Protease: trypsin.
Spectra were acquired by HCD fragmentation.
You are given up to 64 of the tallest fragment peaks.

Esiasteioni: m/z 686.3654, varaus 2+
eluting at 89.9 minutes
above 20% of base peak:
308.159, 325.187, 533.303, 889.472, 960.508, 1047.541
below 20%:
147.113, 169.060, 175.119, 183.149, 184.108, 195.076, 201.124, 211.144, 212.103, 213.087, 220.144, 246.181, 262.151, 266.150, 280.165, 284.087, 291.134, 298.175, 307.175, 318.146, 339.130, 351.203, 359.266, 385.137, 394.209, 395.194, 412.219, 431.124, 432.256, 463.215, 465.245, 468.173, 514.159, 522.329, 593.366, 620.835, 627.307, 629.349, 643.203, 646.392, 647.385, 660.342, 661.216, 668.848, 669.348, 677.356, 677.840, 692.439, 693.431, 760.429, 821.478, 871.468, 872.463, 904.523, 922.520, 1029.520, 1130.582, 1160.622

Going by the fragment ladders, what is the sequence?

The neutral mass calculated from the precursor m/z 686.3654 and charge 2+ is 1370.716 Da.

y series, C-terminal residue first, counted from water plus a proton (19.018):
y1 175.119: +156.101 = R
y2 262.151: +87.032 = S
y4 432.256: +170.105 = possibly A + V, or G + L/I (order not shown)
y5 533.303: +101.047 = T
y6 646.392: +113.089 = L/I
y7 760.429: +114.037 = N
y8 889.472: +129.043 = E
y9 960.508: +71.036 = A
y10 1047.541: +87.033 = S
y11 1160.622: +113.081 = L/I
The last y ion falls 211.10 short of MH+, which corresponds to possibly N + P (order not shown)

b ions: N-terminus first, starting mass one proton (1.007):
b2 212.103: +211.096 = possibly N + P (order not shown)
b3 325.187: +113.084 = L/I
b4 412.219: +87.032 = S

What the steps support is {211.096}LSAENLT{170.105}SR; they leave the rest open. Leu and Ile weigh the same, so both are written L.

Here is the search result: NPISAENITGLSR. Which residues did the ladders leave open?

NP accounts for the 211.096 gap (calc. 211.096).
GL accounts for the 170.105 gap (calc. 170.106).
Peptide mass: 1370.715 Da (calculated).

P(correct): 0.99
Labelled peaks: 175.119 -> y1 | 262.151 -> y2 | 432.256 -> y4 | 533.303 -> y5 | 646.392 -> y6 | 760.429 -> y7 | 889.472 -> y8 | 960.508 -> y9 | 1047.541 -> y10 | 1160.622 -> y11 | 629.349 -> y12²⁺ | 212.103 -> b2 | 325.187 -> b3 | 412.219 -> b4 | 871.468 -> y8-H2O | 620.835 -> y12-NH3²⁺ | 195.076 -> b2-NH3 | 307.175 -> b3-H2O | 308.159 -> b3-NH3 | 394.209 -> b4-H2O | 395.194 -> b4-NH3 | 465.245 -> b5-H2O | 184.108 -> a2 | 677.356 -> parent-H2O²⁺ | 183.149 -> int PI-CO | 201.124 -> int IS | 211.144 -> int PI | 280.165 -> int PIS-H2O | 298.175 -> int PIS
Looks chimeric with: EGDM(ox)TEVAYIVK/2 at m/z 685.83, with 147.113 -> y1 | 246.181 -> y2 | 359.266 -> y3 | 522.329 -> y4 | 593.366 -> y5 | 821.478 -> y7 | 922.520 -> y8